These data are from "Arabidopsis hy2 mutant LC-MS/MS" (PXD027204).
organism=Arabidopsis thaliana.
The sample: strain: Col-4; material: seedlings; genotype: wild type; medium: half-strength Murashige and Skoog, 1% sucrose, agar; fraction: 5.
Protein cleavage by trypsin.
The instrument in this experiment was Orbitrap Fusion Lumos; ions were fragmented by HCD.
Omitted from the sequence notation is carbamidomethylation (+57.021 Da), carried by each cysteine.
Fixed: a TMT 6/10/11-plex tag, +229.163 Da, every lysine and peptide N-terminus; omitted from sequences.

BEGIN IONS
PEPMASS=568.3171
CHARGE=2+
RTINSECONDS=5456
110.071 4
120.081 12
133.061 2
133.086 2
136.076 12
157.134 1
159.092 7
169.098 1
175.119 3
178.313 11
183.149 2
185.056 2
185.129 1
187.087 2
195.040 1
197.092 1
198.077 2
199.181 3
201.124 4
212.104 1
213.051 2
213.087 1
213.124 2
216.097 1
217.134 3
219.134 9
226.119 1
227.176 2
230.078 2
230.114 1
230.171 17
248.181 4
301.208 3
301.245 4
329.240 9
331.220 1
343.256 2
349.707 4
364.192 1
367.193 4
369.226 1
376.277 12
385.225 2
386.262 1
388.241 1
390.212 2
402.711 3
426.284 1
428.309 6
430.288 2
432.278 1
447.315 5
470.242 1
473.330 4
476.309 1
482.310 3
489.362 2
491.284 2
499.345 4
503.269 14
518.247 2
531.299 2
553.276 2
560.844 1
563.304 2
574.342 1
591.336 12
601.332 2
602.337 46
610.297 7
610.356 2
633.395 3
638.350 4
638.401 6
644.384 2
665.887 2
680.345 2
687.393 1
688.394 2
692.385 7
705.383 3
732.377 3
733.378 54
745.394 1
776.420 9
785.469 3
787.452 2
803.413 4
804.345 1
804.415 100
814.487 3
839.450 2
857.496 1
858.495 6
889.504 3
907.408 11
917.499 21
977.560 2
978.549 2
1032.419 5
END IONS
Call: ASDVMAILS, 99%
Modifications: only the fixed ones
Precursor error: +3.4 ppm
Protein: 20 kDa chaperonin, chloroplastic (CPN20, O65282)
Protein's organism: Arabidopsis thaliana
Order taken from the database: L8-S9
Fragment annotation: 219.134 [y2 +LS] | 301.208 [b1 +A] | 388.241 [b2 +S] | 503.269 [b3 +D] | 602.337 [b4 +V] | 733.378 [b5 +M] | 804.415 [b6 +A] | 917.499 [b7 +I] | 201.124 [y2-H2O] | 574.342 [a4] | 705.383 [a5] | 776.420 [a6] | 889.504 [a7] | 157.134 [int(AI-CO)] | 185.129 [int(AI)] | 199.181 [int(IL-CO)] | 227.176 [int(IL)] | 230.171 [tag ion]